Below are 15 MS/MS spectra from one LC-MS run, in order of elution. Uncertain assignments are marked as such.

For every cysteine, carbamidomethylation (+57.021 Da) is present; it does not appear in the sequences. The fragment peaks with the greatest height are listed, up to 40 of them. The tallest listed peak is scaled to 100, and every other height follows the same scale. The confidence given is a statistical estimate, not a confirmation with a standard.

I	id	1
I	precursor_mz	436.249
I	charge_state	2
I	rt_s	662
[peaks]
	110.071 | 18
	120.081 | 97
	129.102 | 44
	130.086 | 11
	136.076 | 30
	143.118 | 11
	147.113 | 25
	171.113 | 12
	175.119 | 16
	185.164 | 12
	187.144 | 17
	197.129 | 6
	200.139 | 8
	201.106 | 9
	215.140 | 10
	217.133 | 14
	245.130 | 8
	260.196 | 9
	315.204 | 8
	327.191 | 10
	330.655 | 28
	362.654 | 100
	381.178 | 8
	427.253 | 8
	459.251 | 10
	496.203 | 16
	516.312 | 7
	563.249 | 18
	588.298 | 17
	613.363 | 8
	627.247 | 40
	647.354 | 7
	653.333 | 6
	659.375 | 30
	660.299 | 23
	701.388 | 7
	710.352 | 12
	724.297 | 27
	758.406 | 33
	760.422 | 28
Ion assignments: 147.113 (y1 +K); 315.204 (y3 +PA); 459.251 (y5 +GS); 588.298 (y6 +E); 701.388 (y7 +I); 758.406 (y8 +G); 171.113 (b2 +IG); 129.102 (y1-H2O); 130.086 (y1-NH3); 200.139 (y2-H2O); 143.118 (a2)
Candidate: IGIEGSPAK
Certainty: 98%
Modified residues: none | Theoretical neutral mass: 870.4811 Da | Bond coverage: 6 of 8

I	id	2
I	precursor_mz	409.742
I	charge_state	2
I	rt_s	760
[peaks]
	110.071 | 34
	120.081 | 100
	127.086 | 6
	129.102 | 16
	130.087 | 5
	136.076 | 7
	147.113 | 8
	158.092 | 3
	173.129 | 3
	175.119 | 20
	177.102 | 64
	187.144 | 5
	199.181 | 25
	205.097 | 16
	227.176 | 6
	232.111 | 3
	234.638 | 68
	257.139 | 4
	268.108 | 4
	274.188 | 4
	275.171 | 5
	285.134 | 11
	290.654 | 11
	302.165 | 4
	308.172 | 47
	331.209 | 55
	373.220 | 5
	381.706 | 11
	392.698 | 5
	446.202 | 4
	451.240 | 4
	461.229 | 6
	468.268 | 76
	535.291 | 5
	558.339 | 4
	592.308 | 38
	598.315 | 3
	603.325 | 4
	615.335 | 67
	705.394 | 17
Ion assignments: 147.113 (y1 +K); 275.171 (y2 +Q); 535.291 (y4 +PY); 592.308 (y5 +G); 705.394 (y6 +L); 227.176 (b2 +IL); 129.102 (y1-H2O); 130.087 (y1-NH3); 199.181 (a2); 136.076 (immonium Y)
Candidate: ILGPYQK
Certainty: 85%
Also possible: something else (confidence 15%)
Modified residues: none | Theoretical neutral mass: 817.4698 Da | Bond coverage: 5 of 6

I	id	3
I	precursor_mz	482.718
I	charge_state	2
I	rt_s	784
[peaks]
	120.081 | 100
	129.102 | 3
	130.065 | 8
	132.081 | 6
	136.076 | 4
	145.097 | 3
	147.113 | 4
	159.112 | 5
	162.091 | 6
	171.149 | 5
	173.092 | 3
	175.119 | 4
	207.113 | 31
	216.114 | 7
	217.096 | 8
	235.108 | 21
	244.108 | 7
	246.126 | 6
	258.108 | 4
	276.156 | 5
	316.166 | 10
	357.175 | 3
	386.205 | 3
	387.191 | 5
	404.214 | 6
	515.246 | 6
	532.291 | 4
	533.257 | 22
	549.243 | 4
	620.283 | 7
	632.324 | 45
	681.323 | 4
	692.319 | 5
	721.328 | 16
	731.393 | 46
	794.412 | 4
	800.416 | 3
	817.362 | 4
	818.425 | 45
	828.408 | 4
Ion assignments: 175.119 (y1 +R); 620.283 (y5); 721.328 (y6 +T); 244.108 (b2 +GW); 216.114 (a2)
Candidate: GWTSCTPR
Certainty: 80%
Also possible: something else (confidence 20%)
Another precursor seems to contribute: FSVVEQEK/2 at m/z 483.25, with 147.113 (y1); 235.108 (b2); 276.156 (y2); 404.214 (y3); 533.257 (y4); 632.324 (y5); 731.393 (y6); 818.425 (y7)

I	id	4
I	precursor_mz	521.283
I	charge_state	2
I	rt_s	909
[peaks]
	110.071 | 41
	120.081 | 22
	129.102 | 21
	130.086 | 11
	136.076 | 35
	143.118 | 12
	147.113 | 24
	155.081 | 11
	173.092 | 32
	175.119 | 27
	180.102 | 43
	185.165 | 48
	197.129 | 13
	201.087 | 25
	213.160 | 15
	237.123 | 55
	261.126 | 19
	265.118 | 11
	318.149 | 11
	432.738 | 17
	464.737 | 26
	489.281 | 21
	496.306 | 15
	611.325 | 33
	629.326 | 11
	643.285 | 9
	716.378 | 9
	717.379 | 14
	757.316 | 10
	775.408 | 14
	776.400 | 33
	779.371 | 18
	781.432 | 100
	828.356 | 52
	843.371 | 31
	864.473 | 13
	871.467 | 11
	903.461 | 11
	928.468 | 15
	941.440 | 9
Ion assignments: 175.119 (y1 +R); 496.306 (y4 +AIH); 611.325 (y5 +D); 781.432 (y7 +GI); 928.468 (y8 +M(+15.99)); 464.737 (y8 2+); 261.126 (b2 +IM(+15.99)); 318.149 (b3 +G); 864.473 (y8-CH4SO); 432.738 (y8-CH4SO 2+); 197.129 (b2-CH4SO); 489.281 (precursor-CH4SO 2+); 110.071 (immonium H)
Candidate: IM(+15.99)GIDAIHR
Certainty: 80%
Also possible: something else (confidence 20%)

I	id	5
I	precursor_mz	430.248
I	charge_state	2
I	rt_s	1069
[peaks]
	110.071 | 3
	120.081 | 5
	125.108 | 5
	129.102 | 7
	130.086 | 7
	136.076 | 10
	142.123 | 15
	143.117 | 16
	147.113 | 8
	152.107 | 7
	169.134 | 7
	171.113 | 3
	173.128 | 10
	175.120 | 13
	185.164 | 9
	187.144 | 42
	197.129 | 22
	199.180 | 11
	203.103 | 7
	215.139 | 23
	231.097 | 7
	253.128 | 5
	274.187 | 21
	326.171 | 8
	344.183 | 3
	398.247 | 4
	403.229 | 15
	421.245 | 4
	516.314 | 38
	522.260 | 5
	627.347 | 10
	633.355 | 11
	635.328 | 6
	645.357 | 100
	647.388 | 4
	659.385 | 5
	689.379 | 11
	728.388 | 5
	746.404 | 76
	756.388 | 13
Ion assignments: 175.120 (y1 +R); 274.187 (y2 +V); 403.229 (y3 +E); 516.314 (y4 +L); 645.357 (y5 +E); 746.404 (y6 +T); 215.139 (b2 +LT); 344.183 (b3 +E); 627.347 (y5-H2O); 728.388 (y6-H2O); 197.129 (b2-H2O); 326.171 (b3-H2O); 187.144 (a2); 421.245 (precursor-H2O 2+); 203.103 (TE-CO internal); 231.097 (TE internal)
Candidate: LTELEVR
Certainty: 98%
Modified residues: none | Theoretical neutral mass: 858.4811 Da | Bond coverage: 6 of 6

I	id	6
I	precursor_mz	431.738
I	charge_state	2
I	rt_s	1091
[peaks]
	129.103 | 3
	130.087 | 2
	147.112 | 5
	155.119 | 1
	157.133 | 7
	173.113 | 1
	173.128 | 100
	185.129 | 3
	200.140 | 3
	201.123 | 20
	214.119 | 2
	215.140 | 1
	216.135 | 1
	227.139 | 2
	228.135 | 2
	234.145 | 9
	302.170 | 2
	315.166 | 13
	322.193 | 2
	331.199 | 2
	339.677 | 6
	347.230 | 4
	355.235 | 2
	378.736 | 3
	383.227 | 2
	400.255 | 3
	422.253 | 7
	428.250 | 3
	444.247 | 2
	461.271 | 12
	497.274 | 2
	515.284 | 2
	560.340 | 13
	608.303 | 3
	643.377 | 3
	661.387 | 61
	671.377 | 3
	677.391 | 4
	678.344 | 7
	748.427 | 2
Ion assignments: 147.112 (y1 +K); 234.145 (y2 +S); 461.271 (y4 +LN); 560.340 (y5 +V); 661.387 (y6 +T); 331.199 (y6 2+); 748.427 (y7 +S); 515.284 (b5); 129.103 (y1-H2O); 130.087 (y1-NH3); 216.135 (y2-H2O); 444.247 (y4-NH3); 643.377 (y6-H2O); 322.193 (y6-H2O 2+); 497.274 (b5-H2O); 315.166 (LNS internal); 428.250 (TVLN internal)
Candidate: NSTVLNSK
Certainty: 90%
Modified residues: none | Theoretical neutral mass: 861.4556 Da | Bond coverage: 7 of 7

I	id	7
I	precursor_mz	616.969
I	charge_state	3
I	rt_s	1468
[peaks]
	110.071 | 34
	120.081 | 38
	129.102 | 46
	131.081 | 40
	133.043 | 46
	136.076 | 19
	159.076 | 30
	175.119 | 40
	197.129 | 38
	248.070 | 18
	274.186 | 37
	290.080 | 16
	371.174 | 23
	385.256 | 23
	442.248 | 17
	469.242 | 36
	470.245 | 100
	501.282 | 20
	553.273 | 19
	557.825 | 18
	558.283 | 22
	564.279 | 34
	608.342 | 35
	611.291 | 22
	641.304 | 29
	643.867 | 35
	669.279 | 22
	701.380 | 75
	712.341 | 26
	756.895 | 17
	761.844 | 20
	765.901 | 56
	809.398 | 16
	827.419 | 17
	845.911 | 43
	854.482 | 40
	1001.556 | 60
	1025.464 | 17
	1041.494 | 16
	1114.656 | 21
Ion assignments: -
Candidate: unassigned

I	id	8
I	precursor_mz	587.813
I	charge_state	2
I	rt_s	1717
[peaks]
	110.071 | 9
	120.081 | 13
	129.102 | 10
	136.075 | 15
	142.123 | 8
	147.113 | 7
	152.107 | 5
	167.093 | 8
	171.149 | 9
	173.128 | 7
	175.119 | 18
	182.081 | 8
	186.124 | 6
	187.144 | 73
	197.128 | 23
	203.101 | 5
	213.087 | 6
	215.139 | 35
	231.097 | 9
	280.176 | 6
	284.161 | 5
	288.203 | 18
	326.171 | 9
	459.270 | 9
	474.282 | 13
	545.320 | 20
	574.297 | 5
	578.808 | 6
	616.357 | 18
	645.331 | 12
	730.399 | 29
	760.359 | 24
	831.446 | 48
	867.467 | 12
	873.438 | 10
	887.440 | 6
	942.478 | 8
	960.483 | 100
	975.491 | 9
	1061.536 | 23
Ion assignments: 175.119 (y1 +R); 288.203 (y2 +L); 474.282 (y3 +W); 545.320 (y4 +A); 616.357 (y5 +A); 730.399 (y6 +N); 831.446 (y7 +T); 960.483 (y8 +E); 1061.536 (y9 +T); 215.139 (b2 +LT); 942.478 (y8-H2O); 197.128 (b2-H2O); 326.171 (b3-H2O); 187.144 (a2); 578.808 (precursor-H2O 2+); 203.101 (TE-CO internal); 213.087 (TE-H2O internal); 231.097 (TE internal)
Candidate: LTETNAAWLR
Certainty: 99%
Modified residues: none | Theoretical neutral mass: 1173.6142 Da | Bond coverage: 9 of 9

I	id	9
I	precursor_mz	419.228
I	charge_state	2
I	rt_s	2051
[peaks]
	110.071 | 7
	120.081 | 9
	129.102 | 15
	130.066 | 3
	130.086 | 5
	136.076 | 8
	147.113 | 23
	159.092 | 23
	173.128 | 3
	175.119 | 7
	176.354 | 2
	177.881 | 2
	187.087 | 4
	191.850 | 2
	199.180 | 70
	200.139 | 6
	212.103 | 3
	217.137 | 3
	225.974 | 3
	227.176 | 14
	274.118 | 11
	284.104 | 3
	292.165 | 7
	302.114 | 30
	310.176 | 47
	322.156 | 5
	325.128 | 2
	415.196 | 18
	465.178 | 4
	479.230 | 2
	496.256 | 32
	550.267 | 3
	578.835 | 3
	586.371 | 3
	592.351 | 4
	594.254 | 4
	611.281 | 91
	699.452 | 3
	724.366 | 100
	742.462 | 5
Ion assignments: -
Candidate: unknown

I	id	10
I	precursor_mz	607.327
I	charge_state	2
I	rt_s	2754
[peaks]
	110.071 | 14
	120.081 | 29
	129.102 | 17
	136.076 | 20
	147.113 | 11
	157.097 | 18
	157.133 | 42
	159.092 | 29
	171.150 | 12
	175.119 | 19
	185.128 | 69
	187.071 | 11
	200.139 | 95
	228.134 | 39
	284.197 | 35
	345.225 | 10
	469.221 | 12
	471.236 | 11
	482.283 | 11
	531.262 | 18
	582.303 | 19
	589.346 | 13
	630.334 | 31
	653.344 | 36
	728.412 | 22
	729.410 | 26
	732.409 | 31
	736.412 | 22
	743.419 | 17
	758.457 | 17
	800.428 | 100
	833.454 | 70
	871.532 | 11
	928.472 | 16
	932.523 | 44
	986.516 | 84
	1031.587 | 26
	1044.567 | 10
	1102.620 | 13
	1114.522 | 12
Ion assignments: -
Candidate: unknown

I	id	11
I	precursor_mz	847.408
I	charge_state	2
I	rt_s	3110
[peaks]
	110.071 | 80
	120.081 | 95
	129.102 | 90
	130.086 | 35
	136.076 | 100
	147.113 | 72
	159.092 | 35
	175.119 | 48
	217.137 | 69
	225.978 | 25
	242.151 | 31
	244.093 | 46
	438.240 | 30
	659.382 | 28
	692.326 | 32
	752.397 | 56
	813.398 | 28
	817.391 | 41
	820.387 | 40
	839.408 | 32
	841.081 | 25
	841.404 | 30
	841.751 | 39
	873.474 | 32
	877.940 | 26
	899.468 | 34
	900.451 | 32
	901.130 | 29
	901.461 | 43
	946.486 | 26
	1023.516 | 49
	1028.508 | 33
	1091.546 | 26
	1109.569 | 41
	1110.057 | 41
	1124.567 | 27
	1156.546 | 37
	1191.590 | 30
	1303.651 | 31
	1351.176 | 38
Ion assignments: -
Candidate: unassigned

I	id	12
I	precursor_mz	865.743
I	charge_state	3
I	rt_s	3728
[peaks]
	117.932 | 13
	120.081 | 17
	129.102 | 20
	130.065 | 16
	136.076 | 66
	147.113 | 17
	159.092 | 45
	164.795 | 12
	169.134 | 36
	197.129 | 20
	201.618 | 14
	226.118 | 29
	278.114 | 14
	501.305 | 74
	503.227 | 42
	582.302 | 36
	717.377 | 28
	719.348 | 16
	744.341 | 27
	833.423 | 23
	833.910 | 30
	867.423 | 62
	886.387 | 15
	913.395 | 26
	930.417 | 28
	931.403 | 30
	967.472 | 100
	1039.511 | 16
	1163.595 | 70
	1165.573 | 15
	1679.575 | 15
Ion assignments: 147.113 (y1 +K); 501.305 (y5); 717.377 (y7 +TD); 967.472 (y9 +SY); 1163.595 (y11 +PV); 582.302 (y11 2+); 833.423 (y15 2+); 744.341 (b6); 930.417 (b7 +W); 129.102 (y1-H2O); 913.395 (b7-NH3); 169.134 (PV-CO internal); 197.129 (PV internal); 226.118 (PQ internal); 278.114 (YN internal); 503.227 (PQYN internal); 136.076 (immonium Y); 159.092 (immonium W)
Candidate: VDWTQNWPQYNPVSYTDPSVAK
Certainty: 90%
Modified residues: none | Theoretical neutral mass: 2594.2078 Da | Bond coverage: 7 of 21

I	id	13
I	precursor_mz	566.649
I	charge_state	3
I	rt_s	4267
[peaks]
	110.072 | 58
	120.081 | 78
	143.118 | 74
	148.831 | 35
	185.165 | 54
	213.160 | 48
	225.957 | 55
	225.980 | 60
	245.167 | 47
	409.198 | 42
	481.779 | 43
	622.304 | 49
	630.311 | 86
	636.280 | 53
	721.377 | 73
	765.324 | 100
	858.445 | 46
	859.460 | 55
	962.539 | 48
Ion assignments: 636.280 (y5); 765.324 (y6 +E); 630.311 (y11 2+); 213.160 (b2 +VL); 185.165 (a2)
Candidate: VLLLPGLNLEECATR
Certainty: 85%
Also possible: something else (confidence 15%)
Modified residues: only the fixed ones | Theoretical neutral mass: 1696.9182 Da | Bond coverage: 4 of 14

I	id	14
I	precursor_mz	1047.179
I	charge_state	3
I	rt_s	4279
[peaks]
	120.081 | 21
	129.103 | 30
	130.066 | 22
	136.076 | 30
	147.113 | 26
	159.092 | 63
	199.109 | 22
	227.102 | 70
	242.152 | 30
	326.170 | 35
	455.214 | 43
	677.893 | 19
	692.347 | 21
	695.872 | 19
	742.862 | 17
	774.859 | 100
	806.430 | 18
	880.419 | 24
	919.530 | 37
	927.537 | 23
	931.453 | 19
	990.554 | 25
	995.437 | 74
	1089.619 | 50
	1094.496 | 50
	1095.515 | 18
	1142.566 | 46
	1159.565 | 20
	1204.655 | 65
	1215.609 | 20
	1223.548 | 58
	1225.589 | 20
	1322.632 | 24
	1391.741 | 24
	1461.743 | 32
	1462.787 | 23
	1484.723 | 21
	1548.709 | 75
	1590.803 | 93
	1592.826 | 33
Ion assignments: -
Candidate: no confident match

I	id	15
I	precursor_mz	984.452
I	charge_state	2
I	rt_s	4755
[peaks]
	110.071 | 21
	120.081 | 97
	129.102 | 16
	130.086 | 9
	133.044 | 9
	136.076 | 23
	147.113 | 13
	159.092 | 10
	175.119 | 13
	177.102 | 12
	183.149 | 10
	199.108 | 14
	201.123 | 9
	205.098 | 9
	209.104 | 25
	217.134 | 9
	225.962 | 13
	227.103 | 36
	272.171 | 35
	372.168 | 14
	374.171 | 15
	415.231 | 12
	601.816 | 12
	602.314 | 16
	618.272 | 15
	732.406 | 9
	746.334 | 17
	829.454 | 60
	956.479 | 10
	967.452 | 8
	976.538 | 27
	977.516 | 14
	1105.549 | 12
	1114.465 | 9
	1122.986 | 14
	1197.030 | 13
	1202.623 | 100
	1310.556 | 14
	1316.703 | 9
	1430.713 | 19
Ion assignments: -
Candidate: no reliable match

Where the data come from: The sample was obtained from Scophthalmus maximus. Protease: trypsin. The instrument in this experiment was Q Exactive HF; ions were fragmented by HCD.